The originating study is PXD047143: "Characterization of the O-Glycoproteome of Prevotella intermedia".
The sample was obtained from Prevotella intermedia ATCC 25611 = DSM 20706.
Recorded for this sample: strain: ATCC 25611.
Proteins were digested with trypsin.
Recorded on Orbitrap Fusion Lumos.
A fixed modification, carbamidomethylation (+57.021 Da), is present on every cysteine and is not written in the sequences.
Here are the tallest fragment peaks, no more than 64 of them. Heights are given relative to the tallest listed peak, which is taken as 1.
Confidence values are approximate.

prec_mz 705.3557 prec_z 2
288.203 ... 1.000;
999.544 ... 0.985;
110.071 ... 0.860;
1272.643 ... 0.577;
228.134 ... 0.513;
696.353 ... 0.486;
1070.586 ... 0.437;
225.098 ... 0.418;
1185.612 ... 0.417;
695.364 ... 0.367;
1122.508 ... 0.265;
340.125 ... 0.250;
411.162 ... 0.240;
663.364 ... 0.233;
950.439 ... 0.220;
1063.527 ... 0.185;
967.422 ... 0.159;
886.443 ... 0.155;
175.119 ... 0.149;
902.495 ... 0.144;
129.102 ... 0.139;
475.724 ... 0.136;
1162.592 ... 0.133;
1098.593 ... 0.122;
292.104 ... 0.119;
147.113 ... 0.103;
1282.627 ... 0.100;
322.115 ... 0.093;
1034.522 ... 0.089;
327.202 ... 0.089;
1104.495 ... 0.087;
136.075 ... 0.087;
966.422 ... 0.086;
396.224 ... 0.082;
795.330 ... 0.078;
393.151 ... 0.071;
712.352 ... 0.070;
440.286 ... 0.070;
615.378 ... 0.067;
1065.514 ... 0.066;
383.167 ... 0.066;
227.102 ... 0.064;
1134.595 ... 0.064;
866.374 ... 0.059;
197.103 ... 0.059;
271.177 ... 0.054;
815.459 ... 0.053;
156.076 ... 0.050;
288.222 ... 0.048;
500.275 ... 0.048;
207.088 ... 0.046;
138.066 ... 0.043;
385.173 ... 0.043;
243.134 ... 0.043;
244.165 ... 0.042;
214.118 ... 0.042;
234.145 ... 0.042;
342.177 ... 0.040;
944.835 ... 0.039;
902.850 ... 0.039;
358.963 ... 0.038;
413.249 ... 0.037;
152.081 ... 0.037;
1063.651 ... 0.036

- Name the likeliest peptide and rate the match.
  HSDAPSAEVIDLR (0.99)

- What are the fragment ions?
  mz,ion
175.119,y1 +R
288.203,y2 +L
615.378,y5 +VID
815.459,y7 +AE
902.495,y8 +S
999.544,y9 +P
500.275,y9^2
1070.586,y10 +A
1185.612,y11 +D
1272.643,y12 +S
225.098,b2 +HS
340.125,b3 +D
411.162,b4 +A
795.330,b8
1122.508,b11 +VID
271.177,y2-NH3
207.088,b2-H2O
322.115,b3-H2O
393.151,b4-H2O
1104.495,b11-H2O
197.103,a2
383.167,a4
696.353,precursor-H2O^2
385.173,int PSAE
110.071,Imm-H

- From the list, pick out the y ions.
  y1, y2, y5, y7, y8, y9, y10, y11 and y12.

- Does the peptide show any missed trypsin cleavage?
  None.

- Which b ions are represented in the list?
  b2, b3, b4, b8 and b11.